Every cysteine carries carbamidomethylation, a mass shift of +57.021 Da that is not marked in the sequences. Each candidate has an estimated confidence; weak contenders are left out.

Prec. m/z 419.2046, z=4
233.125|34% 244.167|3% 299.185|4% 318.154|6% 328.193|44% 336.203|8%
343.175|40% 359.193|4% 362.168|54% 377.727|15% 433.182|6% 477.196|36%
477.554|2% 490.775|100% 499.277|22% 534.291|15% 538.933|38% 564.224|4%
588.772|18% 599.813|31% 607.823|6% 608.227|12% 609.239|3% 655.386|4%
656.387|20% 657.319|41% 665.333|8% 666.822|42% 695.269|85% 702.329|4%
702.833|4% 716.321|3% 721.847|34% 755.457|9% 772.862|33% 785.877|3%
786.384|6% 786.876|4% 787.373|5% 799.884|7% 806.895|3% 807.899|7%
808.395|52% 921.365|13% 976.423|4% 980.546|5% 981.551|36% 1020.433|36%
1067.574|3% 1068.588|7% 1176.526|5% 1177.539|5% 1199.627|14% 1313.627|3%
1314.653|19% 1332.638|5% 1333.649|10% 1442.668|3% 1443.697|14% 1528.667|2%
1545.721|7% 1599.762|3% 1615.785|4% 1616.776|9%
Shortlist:
* SQEDMSEPVRRDPK (secure, 99%)
Mods: none; Elemental formula: C67H112N22O26S; Calculated monoisotopic mass: 1672.7839 Da; Mass error: +3.2 ppm; Intensity explained: 78%; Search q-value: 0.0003; Protein match: CLIP-associating protein 2 (Clasp2, Q8BRT1); Location: 947-960
Annotation: 233.13 c2; 244.17 y2; 328.19 z5(2+); 343.18 z3; 359.19 y3; 362.17 c3; 377.73 z6(2+); 477.20 c4; 490.78 z8(2+); 499.28 z4; 534.29 z9(2+); 588.77 c10(2+); 599.81 z10(2+); 656.39 z5+H; 657.32 z11(2+); 666.82 c11(2+); 695.27 c6; 721.85 z12(2+); 755.46 z6+H; 772.86 c13(2+); 785.88 z13(2+); 786.38 z13(2+)+i; 921.37 c8; 980.55 z8; 981.55 z8+H; 1020.43 c9; 1067.57 z9; 1068.59 z9+H; 1176.53 c10; 1177.54 c10+i; 1199.63 z10+H; 1314.65 z11+H; 1332.64 c11; 1443.70 z12+H

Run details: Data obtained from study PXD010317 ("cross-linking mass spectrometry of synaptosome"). Sample: Mus musculus. Recorded for this sample: run type: fraction series; strain: C57BL/6; material: cerebellum; extract: synaptosome fraction; treatment: DSSO cross-linking; fraction: SCX fraction 19. Digestion of the proteins employed trypsin. The measurements used LTQ Orbitrap Elite as the mass spectrometer and ETD for fragmentation.